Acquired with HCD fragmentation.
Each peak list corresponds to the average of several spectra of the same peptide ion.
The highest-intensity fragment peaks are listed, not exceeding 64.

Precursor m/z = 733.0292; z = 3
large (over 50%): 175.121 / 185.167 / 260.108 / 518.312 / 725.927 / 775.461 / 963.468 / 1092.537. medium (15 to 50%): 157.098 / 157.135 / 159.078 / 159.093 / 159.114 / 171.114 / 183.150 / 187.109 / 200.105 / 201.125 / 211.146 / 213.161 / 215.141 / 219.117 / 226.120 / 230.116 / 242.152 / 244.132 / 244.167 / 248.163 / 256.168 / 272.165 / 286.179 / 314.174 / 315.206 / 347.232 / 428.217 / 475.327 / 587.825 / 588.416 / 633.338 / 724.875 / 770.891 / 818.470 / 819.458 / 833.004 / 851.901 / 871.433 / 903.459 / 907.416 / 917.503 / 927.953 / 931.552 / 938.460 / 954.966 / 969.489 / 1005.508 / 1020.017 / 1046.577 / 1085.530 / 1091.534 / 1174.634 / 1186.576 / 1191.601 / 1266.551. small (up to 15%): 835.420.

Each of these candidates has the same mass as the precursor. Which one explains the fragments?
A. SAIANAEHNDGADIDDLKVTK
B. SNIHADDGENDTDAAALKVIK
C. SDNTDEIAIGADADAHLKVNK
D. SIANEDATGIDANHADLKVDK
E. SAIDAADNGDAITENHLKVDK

A
Matches among the b and y ions: 17 for A, 0 for B, 0 for C, 3 for D and 4 for E.

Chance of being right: 99%
Fragment matches: 159.08 b2, 244.17 a3, 248.16 y2, 256.17 int AIA, 272.17 b3, 347.23 y3, 475.33 y4, 587.83 y11(2+), 588.42 y5, 770.89 y14(2+), 818.47 y7, 835.42 y15(2+), 927.95 y17(2+), 931.55 y8, 954.97 y18-17(2+), 963.47 y18(2+), 1020.02 y19(2+), 1046.58 y9, 1174.63 y11, 1266.55 b13